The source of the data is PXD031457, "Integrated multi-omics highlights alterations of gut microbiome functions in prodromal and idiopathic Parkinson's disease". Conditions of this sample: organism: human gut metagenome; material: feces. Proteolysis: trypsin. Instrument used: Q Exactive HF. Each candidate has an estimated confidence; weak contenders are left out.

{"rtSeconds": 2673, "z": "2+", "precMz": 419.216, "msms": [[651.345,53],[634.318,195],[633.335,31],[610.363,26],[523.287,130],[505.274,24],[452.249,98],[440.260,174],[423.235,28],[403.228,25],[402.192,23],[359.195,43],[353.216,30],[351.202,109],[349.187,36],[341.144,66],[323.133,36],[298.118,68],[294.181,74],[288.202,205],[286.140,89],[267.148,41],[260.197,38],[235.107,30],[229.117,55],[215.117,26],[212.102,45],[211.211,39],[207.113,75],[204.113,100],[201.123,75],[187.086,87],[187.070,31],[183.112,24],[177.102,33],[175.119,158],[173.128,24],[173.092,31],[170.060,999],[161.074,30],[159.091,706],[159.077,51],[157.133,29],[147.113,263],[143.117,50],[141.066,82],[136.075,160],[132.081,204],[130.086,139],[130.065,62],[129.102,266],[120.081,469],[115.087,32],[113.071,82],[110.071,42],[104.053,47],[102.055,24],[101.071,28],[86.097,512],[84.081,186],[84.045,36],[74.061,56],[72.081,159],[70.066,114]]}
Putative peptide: WQATGFK
Estimated probability: 0.99
Competing matches: n/a
Modified residues: none; Theoretical neutral mass: 836.4181 Da; Bonds covered: 6 of 6; Precursor neutral mass: 836.417 Da; Residues the ladder does not order: none
Assigned peaks:
ion	m/z
y1 +K	147.113
y2 +F	294.181
y3 +G	351.202
y4 +T	452.249
y5 +A	523.287
y6 +Q	651.345
y1-H2O	129.102
y1-NH3	130.086
y5-H2O	505.274
y6-H2O	633.335
y6-NH3	634.318
b2-NH3	298.118
immonium T	74.061
immonium Q-NH3	84.045
immonium K-NH3	84.081
immonium Q	101.071
immonium F	120.081
immonium W	159.091